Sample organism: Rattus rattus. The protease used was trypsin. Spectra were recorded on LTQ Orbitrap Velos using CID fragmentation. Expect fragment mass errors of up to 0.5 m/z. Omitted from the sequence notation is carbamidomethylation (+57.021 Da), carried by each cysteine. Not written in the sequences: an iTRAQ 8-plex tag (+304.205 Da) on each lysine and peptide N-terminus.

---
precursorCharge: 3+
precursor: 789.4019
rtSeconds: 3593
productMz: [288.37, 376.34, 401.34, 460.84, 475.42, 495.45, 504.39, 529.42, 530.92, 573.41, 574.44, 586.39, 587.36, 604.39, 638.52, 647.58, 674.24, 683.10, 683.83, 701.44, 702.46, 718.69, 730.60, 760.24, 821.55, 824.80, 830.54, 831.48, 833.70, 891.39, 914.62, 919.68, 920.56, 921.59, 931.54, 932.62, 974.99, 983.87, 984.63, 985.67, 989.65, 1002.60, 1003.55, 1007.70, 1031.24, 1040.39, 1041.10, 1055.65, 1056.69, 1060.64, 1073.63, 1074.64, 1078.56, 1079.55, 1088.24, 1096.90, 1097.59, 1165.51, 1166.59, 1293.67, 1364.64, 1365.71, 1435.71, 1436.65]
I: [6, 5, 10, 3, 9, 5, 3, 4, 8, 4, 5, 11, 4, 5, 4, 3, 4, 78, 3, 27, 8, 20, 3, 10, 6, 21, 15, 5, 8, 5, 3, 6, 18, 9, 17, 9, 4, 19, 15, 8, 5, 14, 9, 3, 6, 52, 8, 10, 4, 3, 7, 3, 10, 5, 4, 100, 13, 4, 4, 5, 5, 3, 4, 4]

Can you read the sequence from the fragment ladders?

The precursor appears at m/z 789.4019 with charge 3+; its neutral mass is 2365.184 Da.

From a start of water plus a proton (19.018), the y ions read from the C-terminal end:
y2 288.37: +269.35 = maybe L/I + R; order not shown
y3 401.34: +112.97 = L/I
y4 529.42: +128.08 = Q
y5 586.39: +56.97 = G
y6 701.44: +115.05 = D
y7 830.54: +129.10 = E
y8 931.54: +101.00 = T
y9 1002.60: +71.06 = A
y10 1073.63: +71.03 = A
Spacing between the final y ion and MH+: 1292.56 = residues left unassigned

Reading the b ions from the N-terminus, with a proton (1.007) as the start:
b1 376.34: +375.33 = A with the terminal +304.21
b2 475.42: +99.08 = V
b3 604.39: +128.97 = E
b5 821.55: +217.16 = maybe C(+57.02) + G; order not shown
b6 920.56: +99.01 = V
b7 1007.70: +87.14 = S
b8 1078.56: +70.86 = A
b9 1165.51: +86.95 = S
b10 1293.67: +128.16 = Q
b11 1364.64: +70.97 = A
b12 1435.71: +71.07 = A

These steps get as far as AVE[217.16]VSASQAATEDGQL[269.35], leaving the gaps open. Leu and Ile weigh the same, so both are written L.

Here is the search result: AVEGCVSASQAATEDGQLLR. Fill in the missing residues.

- GC(+57.02): calculated 217.052, observed 217.16
- LR: calculated 269.185, observed 269.35
Its calculated mass is 2365.185 Da, and the precursor gives 2365.184.

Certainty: 99%
Peak annotations: 288.37 = y2 | 376.34 = b1 | 401.34 = y3 | 475.42 = b2 | 529.42 = y4 | 586.39 = y5 | 587.36 = y5 M+1 | 604.39 = b3 | 638.52 = b10-H2O++ | 647.58 = b10++ | 683.10 = b11++ | 701.44 = y6 | 702.46 = y6 M+1 | 718.69 = b12++ | 821.55 = b5 | 830.54 = y7 | 831.48 = y7 M+1 | 833.70 = b14++ | 919.68 = b16++ | 920.56 = b6 | 921.59 = b6 M+1 | 931.54 = y8 | 932.62 = y8 M+1 | 983.87 = b17++ | 1002.60 = y9 | 1003.55 = y9 M+1 | 1007.70 = b7 | 1031.24 = b18-H2O++ | 1040.39 = b18++ | 1055.65 = y10-H2O | 1056.69 = y10-H2O M+1 | 1060.64 = b8-H2O | 1073.63 = y10 | 1074.64 = y10 M+1 | 1078.56 = b8 | 1079.55 = b8 M+1 | 1096.90 = b19++ | 1165.51 = b9 | 1166.59 = b9 M+1 | 1293.67 = b10 | 1364.64 = b11 | 1365.71 = b11 M+1 | 1435.71 = b12 | 1436.65 = b12 M+1